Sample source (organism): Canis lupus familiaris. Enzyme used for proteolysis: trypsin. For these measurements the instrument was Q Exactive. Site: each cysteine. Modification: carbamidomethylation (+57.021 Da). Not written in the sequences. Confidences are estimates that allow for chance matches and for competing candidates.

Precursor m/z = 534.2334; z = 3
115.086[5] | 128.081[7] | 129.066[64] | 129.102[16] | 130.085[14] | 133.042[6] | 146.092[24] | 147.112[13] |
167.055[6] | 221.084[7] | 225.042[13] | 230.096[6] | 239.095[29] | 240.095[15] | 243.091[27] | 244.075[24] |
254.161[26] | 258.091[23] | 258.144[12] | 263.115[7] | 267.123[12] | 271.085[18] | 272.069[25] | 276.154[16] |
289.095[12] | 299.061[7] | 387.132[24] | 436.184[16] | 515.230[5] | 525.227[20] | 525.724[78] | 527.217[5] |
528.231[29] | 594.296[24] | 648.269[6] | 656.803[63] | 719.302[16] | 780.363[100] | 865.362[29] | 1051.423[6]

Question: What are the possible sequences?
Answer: QCPRPAGDADPCEK
Conf.: 0.99
Not ruled out: -

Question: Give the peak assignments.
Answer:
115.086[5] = n/a | 128.081[7] = n/a | 129.066[64] = internal AG | 129.102[16] = y1-H2O | 130.085[14] = y1-NH3 | 133.042[6] = imm(C(cam)) | 146.092[24] = n/a | 147.112[13] = y1 |
167.055[6] = n/a | 221.084[7] = n/a | 225.042[13] = n/a | 230.096[6] = internal CP-CO | 239.095[29] = n/a | 240.095[15] = n/a | 243.091[27] = n/a | 244.075[24] = n/a |
254.161[26] = internal PR | 258.091[23] = internal CP | 258.144[12] = y2-H2O | 263.115[7] = b4-NH3(2+) | 267.123[12] = y4(2+) | 271.085[18] = b2-H2O | 272.069[25] = b2-NH3 | 276.154[16] = y2 |
289.095[12] = b2 | 299.061[7] = n/a | 387.132[24] = internal PCE | 436.184[16] = y3 | 515.230[5] = y4-H2O | 525.227[20] = b4-NH3 | 525.724[78] = b10-H2O(2+) | 527.217[5] = n/a |
528.231[29] = precursor-H2O(3+) | 594.296[24] = internal PRPAGD | 648.269[6] = y5 | 656.803[63] = y12(2+) | 719.302[16] = y6 | 780.363[100] = n/a | 865.362[29] = b8-NH3 | 1051.423[6] = b10-NH3